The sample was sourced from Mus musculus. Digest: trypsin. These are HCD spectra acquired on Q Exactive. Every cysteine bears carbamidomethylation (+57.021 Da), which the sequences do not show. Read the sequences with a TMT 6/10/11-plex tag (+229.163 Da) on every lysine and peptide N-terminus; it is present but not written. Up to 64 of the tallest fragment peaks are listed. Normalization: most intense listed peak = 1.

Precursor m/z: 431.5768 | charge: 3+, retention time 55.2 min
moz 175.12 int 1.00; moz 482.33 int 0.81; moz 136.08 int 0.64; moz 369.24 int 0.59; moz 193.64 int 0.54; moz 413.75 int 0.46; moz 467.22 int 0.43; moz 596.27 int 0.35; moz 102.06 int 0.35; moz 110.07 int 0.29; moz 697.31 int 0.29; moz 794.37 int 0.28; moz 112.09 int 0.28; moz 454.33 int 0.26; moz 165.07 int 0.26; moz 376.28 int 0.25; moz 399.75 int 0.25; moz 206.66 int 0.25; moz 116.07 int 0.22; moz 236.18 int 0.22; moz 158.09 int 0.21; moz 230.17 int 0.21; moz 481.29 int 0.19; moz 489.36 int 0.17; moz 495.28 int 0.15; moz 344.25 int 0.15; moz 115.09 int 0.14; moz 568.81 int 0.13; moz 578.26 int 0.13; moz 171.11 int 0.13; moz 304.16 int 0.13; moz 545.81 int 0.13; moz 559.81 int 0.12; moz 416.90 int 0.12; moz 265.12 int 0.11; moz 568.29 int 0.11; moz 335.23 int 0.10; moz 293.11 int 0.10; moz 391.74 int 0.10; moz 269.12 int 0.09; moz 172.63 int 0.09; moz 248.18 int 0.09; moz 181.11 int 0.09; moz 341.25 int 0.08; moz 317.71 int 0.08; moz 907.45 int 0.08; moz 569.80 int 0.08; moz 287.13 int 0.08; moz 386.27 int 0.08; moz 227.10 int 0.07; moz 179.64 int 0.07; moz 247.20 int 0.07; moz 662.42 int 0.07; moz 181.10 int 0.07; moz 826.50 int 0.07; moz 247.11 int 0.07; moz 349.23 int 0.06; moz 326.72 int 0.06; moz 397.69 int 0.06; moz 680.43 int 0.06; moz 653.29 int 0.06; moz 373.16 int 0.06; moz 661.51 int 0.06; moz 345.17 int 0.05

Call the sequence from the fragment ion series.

In neutral form, the 3+ precursor at m/z 431.5768 has a mass of 1291.709 Da.

y ions, from the C-terminus, starting at water plus a proton (19.018):
y1 175.12: +156.10 = R
y2 304.16: +129.04 = E
y3 467.22: +163.06 = Y
y4 596.27: +129.05 = E
y5 697.31: +101.04 = T
y6 794.37: +97.06 = P
y7 907.45: +113.08 = L/I
Last y ion to whole peptide (MH+): 385.27 = R with the terminal +229.16

For the b series, read from the N-terminus and start from a proton (1.007):
b1 386.27: +385.26 = R with the terminal +229.16
b? 826.50: +440.23 = unidentified residues
What is left from the last b ion to MH+ less water: 448.21 = unidentified residues

For the matched peptide, RLPTEYER, the calculated mass is 1291.709 Da. Telling L from I takes more than these masses.

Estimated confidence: 99%
Peak annotations: 175.12 = y1, 304.16 = y2, 467.22 = y3, 596.27 = y4, 697.31 = y5, 794.37 = y6, 397.69 = y6^2, 907.45 = y7, 386.27 = b1, 193.64 = b1^2, 349.23 = b4^2, 826.50 = b5, 413.75 = b5^2, 495.28 = b6^2, 559.81 = b7^2, 158.09 = y1-17, 287.13 = y2-17, 578.26 = y4-18, 482.33 = b2-17, 680.43 = b4-17, 265.12 = int(EY-28), 293.11 = int(EY), 102.06 = imm E, 112.09 = imm R-17, 136.08 = imm Y, 230.17 = tag ion